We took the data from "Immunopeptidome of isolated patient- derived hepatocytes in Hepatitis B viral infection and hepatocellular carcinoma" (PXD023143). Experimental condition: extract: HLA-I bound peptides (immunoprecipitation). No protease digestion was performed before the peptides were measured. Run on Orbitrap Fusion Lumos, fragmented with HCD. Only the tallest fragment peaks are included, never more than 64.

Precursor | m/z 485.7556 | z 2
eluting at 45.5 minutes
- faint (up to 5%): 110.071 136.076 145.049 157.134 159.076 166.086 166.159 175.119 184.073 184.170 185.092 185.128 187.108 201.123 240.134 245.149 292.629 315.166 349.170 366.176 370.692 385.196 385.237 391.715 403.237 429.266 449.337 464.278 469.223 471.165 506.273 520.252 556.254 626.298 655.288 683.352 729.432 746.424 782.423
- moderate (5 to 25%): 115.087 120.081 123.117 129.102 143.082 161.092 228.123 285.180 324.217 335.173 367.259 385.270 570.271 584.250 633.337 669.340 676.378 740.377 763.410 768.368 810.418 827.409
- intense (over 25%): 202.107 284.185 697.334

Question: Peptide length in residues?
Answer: 9 residues.

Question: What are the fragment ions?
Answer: 161.092 -> y2 | 185.128 -> b2 | 469.223 -> b4 | 584.250 -> b5 | 292.629 -> b5++ | 697.334 -> b6 | 349.170 -> b6++ | 810.418 -> b7 | 768.368 -> y7-H2O | 520.252 -> b5-CH4SO | 633.337 -> b6-CH4SO | 746.424 -> b7-CH4SO | 157.134 -> a2 | 556.254 -> a5 | 669.340 -> a6 | 782.423 -> a7 | 366.176 -> internal HDI | 471.165 -> internal AM(ox)HD | 110.071 -> Imm-H

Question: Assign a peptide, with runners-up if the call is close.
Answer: {"IAM(ox)HDIIAA": 0.99}
Further peaks fit a co-eluting peptide: AASGLTRM(ox)F (2+), giving 143.082 -> b2 | 166.086 -> y1 | 570.271 -> y4 | 683.352 -> y5 | 740.377 -> y6 | 827.409 -> y7